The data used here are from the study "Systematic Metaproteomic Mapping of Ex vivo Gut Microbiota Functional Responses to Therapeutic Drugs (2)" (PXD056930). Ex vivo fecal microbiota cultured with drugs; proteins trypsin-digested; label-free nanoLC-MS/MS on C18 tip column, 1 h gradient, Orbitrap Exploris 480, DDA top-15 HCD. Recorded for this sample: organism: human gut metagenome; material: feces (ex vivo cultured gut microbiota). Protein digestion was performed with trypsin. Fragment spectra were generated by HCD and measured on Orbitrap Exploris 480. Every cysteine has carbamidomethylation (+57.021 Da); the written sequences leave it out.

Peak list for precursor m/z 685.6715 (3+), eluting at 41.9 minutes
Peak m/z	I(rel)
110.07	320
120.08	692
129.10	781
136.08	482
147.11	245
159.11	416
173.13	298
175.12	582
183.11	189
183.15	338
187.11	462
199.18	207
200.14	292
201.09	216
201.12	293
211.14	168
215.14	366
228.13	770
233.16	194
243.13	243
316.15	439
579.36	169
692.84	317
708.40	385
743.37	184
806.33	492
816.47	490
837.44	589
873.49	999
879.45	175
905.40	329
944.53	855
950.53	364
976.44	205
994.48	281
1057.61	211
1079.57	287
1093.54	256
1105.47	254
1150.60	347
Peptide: KGADM[+15.9949]ESAVAELEELYKR
Certainty: highly likely, 90%
Could also be: none
Mods: oxidation on M5
Calculated monoisotopic mass: 2053.9990 Da
Precursor mass error: -3.1 ppm
Matched intensity: 34%
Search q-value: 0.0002
Order taken from the database: K1-A8, L15-K17
Fragment annotation:
120.08: b3-H2O²⁺
136.08: Y immonium
175.12: y1
579.36: y4
708.40: y5
806.33: b8
837.44: y6
905.40: b9
950.53: y7
976.44: b10
1079.57: y8
1105.47: b11
1150.60: y9